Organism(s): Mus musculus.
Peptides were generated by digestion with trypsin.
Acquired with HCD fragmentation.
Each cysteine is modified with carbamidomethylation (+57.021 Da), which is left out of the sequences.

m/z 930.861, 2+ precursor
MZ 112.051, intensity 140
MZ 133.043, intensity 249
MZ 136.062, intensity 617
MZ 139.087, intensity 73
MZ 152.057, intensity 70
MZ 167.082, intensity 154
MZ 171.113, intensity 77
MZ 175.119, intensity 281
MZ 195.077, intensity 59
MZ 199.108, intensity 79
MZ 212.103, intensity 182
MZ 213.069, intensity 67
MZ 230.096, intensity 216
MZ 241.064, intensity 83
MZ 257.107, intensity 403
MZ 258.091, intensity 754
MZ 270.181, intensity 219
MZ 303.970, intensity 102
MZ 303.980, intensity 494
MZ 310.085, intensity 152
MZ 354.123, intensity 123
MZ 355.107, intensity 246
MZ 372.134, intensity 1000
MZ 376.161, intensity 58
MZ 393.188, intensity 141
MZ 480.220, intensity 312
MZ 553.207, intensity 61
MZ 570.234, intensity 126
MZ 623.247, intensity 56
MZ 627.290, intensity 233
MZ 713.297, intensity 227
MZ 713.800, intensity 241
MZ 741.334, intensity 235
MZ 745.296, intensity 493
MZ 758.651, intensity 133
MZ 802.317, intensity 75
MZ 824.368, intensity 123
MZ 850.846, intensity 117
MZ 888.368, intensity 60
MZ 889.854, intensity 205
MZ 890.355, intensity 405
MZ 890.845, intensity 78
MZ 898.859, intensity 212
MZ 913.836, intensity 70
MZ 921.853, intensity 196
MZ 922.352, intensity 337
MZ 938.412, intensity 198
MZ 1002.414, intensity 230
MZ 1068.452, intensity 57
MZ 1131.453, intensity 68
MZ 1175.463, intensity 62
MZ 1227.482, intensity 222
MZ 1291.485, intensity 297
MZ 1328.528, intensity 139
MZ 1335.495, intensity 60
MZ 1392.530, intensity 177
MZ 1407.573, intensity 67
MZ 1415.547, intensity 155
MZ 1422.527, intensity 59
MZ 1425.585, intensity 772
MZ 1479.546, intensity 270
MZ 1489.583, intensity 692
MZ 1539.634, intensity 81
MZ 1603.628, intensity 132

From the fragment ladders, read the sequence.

Converting the precursor at m/z 930.861 (2+) to neutral mass gives 1859.707 Da.

y series | from C-terminus | start H2O + H+ (19.018):
y1 175.119: +156.101 = R
y ion 393.188: +218.069 = a gap that may be A + M(+15.99), or M + S (this step gives no order)
y ion 480.220: +87.032 = S
y ion 627.290: +147.070 = F
y ion 741.334: +114.044 = N
y ion 888.368: +147.034 = M(+15.99)
y ion 1002.414: +114.046 = N
y ion 1131.453: +129.039 = E
y ion 1291.485: +160.032 = C(+57.02)
y ion 1392.530: +101.045 = T
y ion 1489.583: +97.053 = P
y ion 1603.628: +114.045 = N
The gap from the last y ion to the whole peptide (MH+) is 257.09, which corresponds to a gap that may be C(+57.02) + P, or E + Q (this step gives no order)

Here is the b series, read from the N-terminus and starting from a proton (1.007):
b2 258.091: +257.084 = a gap that may be C(+57.02) + P, or E + Q (this step gives no order)
b3 372.134: +114.043 = N
b5 570.234: +198.100 = a gap that may be P + T (this step gives no order)

Combined: [gap 257.084]NPTCENM[Oxidation]NFS[gap 218.069]R. These steps give only the mass of each gap.

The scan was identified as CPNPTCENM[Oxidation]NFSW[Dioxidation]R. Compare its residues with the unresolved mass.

Gap 257.084 -> C[Carbamidomethyl]P (257.083)
Gap 218.069 -> W[Dioxidation] (218.069)
Calculated mass 1859.703 Da; observed 1859.707 Da.

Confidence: 90%
Fragment assignments:
  133.043 a1
  171.113 internal PT-CO
  175.119 y1
  199.108 internal PT
  212.103 internal PN
  230.096 a2
  258.091 b2
  354.123 b3-H2O
  355.107 b3-NH3
  372.134 b3
  376.161 y2-NH3
  393.188 y2
  480.220 y3
  553.207 b5-NH3
  570.234 b5
  627.290 y4
  713.297 y11-CH4SO 2+
  713.800 y11-CH4SO 2+ 13C
  741.334 y5
  745.296 y11 2+
  802.317 y12 2+
  824.368 y6-CH4SO
  850.846 y13 2+
  888.368 y6
  898.859 p-CH4SO 2+
  921.853 p-H2O 2+
  922.352 p-NH3 2+
  938.412 y7-CH4SO
  1002.414 y7
  1131.453 y8
  1227.482 y9-CH4SO
  1291.485 y9
  1328.528 y10-CH4SO
  1392.530 y10
  1425.585 y11-CH4SO
  1489.583 y11
  1539.634 y12-CH4SO
  1603.628 y12